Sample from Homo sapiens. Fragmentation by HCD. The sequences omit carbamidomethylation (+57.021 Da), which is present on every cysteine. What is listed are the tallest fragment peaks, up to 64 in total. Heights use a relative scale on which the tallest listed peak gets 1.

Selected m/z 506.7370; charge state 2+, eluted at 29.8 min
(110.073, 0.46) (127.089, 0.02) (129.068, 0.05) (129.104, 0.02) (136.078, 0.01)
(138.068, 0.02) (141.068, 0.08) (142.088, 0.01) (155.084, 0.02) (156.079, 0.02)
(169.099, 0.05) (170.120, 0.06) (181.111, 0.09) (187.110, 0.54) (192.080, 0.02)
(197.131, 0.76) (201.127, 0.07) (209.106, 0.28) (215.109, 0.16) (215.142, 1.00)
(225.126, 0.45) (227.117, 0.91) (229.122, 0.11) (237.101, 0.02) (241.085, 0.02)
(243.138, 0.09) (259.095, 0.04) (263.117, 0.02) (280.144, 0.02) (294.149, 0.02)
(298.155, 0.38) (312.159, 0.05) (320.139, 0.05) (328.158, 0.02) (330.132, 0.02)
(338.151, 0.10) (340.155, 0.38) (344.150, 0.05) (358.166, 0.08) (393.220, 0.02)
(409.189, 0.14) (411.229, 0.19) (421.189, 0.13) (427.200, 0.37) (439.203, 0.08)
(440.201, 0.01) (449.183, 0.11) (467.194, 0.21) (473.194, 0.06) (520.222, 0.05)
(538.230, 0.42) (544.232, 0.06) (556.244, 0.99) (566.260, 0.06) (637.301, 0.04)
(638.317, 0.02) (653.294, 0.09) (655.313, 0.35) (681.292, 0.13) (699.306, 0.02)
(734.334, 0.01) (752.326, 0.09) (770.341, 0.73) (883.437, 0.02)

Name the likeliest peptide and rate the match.
1) ELDVEEAHA [0.99]

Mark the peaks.
Imm-H (110.073), int LD-CO (201.127), y2-H2O (209.106), a2 (215.142), b2-H2O (225.126), y2 (227.117), int LD (229.122), int EE-H2O (241.085), b2 (243.138), int EE (259.095), y3-H2O (280.144), y3 (298.155), int EAH-H2O (320.139), y6^2 (328.158), int EEA (330.132), int EAH (338.151), b3-H2O (340.155), int DVE (344.150), b3 (358.166), y4-H2O (409.189), y4 (427.200), int EEAH (467.194), int DVEE (473.194), y5-H2O (538.230), y5 (556.244), y6-H2O (637.301), y6 (655.313), y7-H2O (752.326), y7 (770.341)

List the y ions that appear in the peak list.
y2, y3, y4, y5, y6 and y7.

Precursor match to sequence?
Compared with the calculated m/z (506.7327), the error amounts to +8.4 ppm.